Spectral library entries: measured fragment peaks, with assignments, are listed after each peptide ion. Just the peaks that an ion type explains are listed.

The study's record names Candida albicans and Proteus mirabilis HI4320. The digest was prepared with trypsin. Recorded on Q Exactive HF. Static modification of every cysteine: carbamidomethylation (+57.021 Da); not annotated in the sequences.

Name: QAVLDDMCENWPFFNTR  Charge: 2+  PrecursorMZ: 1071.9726
120.0807 42 F immonium
159.0910 11 W immonium
172.1081 27 a2
175.1183 49 y1
182.0923 23 b2-H2O
183.0772 10 b2-NH3
185.1647 22 internal-VL-CO
200.1028 32 b2
201.1230 12 internal-LD-CO
213.1597 20 internal-VL
229.1171 12 internal-LD
245.1273 11 internal-PF
276.1655 17 y2
281.1606 21 b3-H2O
282.1445 19 b3-NH3
299.1706 56 b3
344.1469 29 internal-LDD
390.2098 20 y3
395.2307 9 b4-NH3
404.1222 11 internal-CEN
509.2746 8 b5-H2O
537.2806 20 y4
624.2997 12 b6-H2O
625.2885 13 b6-NH3
764.3660 16 y6-NH3
781.4009 100 y6
967.4732 13 y7
1081.5153 14 y8
1210.5815 12 y9
1370.5986 12 y10
Reliability: confident, 99%

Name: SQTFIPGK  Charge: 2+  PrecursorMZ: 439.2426
120.0810 97 F immonium
129.1022 38 y1-H2O
130.0866 23 y1-NH3
147.1126 30 y1
186.1239 13 y2-H2O
198.0873 4 b2-H2O
199.0719 7 b2-NH3
204.1344 34 y2
216.0979 18 b2
283.1758 6 y3-H2O
301.1868 100 y3
414.2726 8 y4
Reliability: confident, 98%

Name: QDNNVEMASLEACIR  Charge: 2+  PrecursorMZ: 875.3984
175.1192 79 y1
227.0657 26 b2-NH3
244.0937 25 b2
340.1231 20 b3-H2O
341.1124 25 b3-NH3
358.1409 21 b3
431.2086 22 y3-NH3
454.1647 30 b4-H2O
455.1520 50 b4-NH3
519.2678 43 y4
554.2229 54 b5-NH3
648.3199 30 y5
761.4031 27 y6
848.4299 57 y7
919.4641 63 y8
1050.5016 68 y9
1179.5498 100 y10
1278.6248 32 y11
Reliability: confident, 99%

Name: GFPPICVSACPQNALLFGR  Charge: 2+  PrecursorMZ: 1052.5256
120.0811 39 F immonium
133.0423 14 C(cam) immonium
167.1180 20 internal-PP-CO
175.1189 32 y1
177.1016 23 a2
183.1485 50 internal-PI-CO
195.1131 29 internal-PP
205.0967 15 b2
211.1449 18 internal-PI
226.1183 14 internal-PQ
232.1404 38 y2
308.1981 78 internal-PPI
371.1720 49 internal-PIC
379.2097 33 y3
468.2291 76 internal-PPIC
492.2910 32 y4
567.2932 39 internal-PPICV
605.3741 15 y5
654.3304 22 internal-PPICVS
676.4194 17 y6
950.4786 17 y17^2
1015.5670 100 y9
1175.5970 39 y10
1246.6282 35 y11
1333.6753 99 y12
1432.7332 33 y13
1592.7811 51 y14
1802.8895 33 y16
Reliability: confident, 99%